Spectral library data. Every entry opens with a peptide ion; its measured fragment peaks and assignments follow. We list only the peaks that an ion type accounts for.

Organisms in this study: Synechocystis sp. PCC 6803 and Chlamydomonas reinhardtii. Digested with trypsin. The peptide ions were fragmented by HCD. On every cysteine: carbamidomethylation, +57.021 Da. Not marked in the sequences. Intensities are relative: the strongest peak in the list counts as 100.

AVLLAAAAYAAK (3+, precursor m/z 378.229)
594.321 / 31 "y(6)"
523.286 / 60 "y(5)"
452.250 / 67 "y(4)"
306.145 / 52 "int. AAY"
289.186 / 32 "y(3)"
284.196 / 49 "b(3)"
218.149 / 40 "y(2)"
171.112 / 40 "b(2)"
147.112 / 45 "y(1)"
143.117 / 100 "a(2)"
136.075 / 48 "imm(Y)"
Match confidence: 0.99

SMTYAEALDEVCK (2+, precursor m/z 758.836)
1034.481 / 100 "y(9)"
963.438 / 61 "y(8)"
834.402 / 93 "y(7)"
763.363 / 79 "y(6)"
320.127 / 53 "b(3)"
307.144 / 80 "y(2)"
302.117 / 49 "b(3)-H2O"
136.076 / 55 "imm(Y)"
Match confidence: 0.99

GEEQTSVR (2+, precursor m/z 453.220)
719.366 / 84 "y(6)"
701.355 / 25 "y(6)-H2O"
590.325 / 74 "y(5)"
573.297 / 17 "y(5)-NH3"
572.315 / 11 "y(5)-H2O"
462.266 / 84 "y(4)"
361.217 / 43 "y(3)"
274.187 / 16 "y(2)"
187.071 / 96 "b(2)"
175.119 / 39 "y(1)"
159.076 / 100 "a(2)"
Match confidence: 0.99

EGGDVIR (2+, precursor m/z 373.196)
616.340 / 29 "y(6)"
598.329 / 4 "y(6)-H2O"
559.318 / 39 "y(5)"
541.308 / 10 "y(5)-H2O"
502.297 / 32 "y(4)"
485.275 / 1 "y(4)-NH3"
484.287 / 6 "y(4)-H2O"
387.270 / 73 "y(3)"
370.243 / 2 "y(3)-NH3"
341.108 / 38 "b(4)-H2O"
329.145 / 2 "int. GGDV"
299.669 / 3 "y(6)-H2O^2"
288.203 / 100 "y(2)"
280.163 / 2 "y(5)^2"
272.124 / 4 "int. GDV"
271.176 / 8 "y(2)-NH3"
271.158 / 2 "y(5)-H2O^2"
251.653 / 2 "y(4)^2"
230.077 / 5 "int. GGD"
226.083 / 2 "b(3)-H2O"
215.102 / 3 "int. DV"
213.159 / 2 "int. VI"
187.107 / 7 "int. DV-CO"
187.071 / 2 "b(2)"
185.165 / 3 "int. VI-CO"
175.119 / 78 "y(1)"
173.055 / 11 "int. GD"
169.060 / 47 "b(2)-H2O"
159.076 / 2 "a(2)"
158.092 / 6 "y(1)-NH3"
157.108 / 1 "y(1)-H2O"
145.060 / 5 "int. GD-CO"
Match confidence: 0.99

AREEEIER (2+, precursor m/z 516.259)
943.446 / 13 "y(7)-NH3"
857.397 / 55 "b(7)"
829.404 / 26 "a(7)"
804.372 / 81 "y(6)"
786.361 / 8 "y(6)-H2O"
728.355 / 34 "b(6)"
700.359 / 13 "a(6)"
675.329 / 27 "y(5)"
615.272 / 67 "b(5)"
587.279 / 9 "a(5)"
546.286 / 24 "y(4)"
507.747 / 21 "prec-NH3^2"
486.231 / 18 "b(4)"
472.227 / 25 "y(7)-NH3^2"
417.244 / 22 "y(3)"
304.160 / 7 "y(2)"
228.146 / 11 "b(2)"
211.119 / 34 "b(2)-NH3"
175.119 / 100 "y(1)"
158.092 / 16 "y(1)-NH3"
Match confidence: 0.99